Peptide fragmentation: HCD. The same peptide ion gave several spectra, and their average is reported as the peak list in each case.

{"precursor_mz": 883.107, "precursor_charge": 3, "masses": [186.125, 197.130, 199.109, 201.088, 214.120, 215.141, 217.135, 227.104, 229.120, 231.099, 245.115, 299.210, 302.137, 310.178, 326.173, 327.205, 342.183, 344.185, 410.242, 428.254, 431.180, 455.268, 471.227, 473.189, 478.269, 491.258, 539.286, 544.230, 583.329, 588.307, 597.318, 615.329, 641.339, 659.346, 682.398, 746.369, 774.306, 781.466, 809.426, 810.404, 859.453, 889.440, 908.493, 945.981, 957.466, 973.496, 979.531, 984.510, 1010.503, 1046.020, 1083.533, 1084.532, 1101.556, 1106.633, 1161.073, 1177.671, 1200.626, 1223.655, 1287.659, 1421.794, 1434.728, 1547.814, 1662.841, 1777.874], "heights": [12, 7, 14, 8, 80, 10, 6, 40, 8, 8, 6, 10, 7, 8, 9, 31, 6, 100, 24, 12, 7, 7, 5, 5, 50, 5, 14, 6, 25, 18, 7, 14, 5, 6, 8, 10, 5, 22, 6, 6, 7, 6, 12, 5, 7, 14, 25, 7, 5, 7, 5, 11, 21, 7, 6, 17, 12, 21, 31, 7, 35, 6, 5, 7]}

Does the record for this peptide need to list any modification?
Yes, it carries carbamylation on the N-terminus.

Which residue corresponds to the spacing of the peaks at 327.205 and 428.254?
A difference of 101.049 is observed; it matches threonine (T), residue mass 101.048.

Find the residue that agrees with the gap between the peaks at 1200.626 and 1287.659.
Gap 87.033: serine (S), residue mass 87.032.

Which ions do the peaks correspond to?
- a2, 186.125
- LT-H2O internal, 197.130
- EA internal, 201.088
- b2, 214.120
- LT internal, 215.141
- LD internal, 229.120
- TE internal, 231.099
- a3, 299.210
- TEA internal, 302.137
- y2, 310.178
- LTE-H2O internal, 326.173
- b3, 327.205
- VQN internal, 342.183
- LTE internal, 344.185
- b4-H2O, 410.242
- b4, 428.254
- TEAE internal, 431.180
- VQNL internal, 455.268
- ELDD internal, 473.189
- y4, 478.269
- b5-H2O, 539.286
- y5, 615.329
- y6, 746.369
- y7, 859.453
- y15 2+, 889.440
- y16 2+, 945.981
- y8, 973.496
- y17 2+, 1010.503
- y18 2+, 1046.020
- y9-NH3, 1084.532
- y9, 1101.556
- y20 2+, 1161.073
- y10, 1200.626
- y11, 1287.659
- y12, 1434.728
- y13, 1547.814
- y14, 1662.841
- y15, 1777.874

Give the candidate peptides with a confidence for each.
{"(carb)-GLLTEAELDDIFSVQNLMHPAYK": "near certain, 99%"}

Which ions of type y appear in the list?
y2, y4, y5, y6, y7, y8, y9, y10, y11, y12, y13, y14, y15, y16, y17, y18 and y20.

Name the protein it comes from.
Aspartate ammonia-lyase (aspA, P0AC38), residues 446 to 468.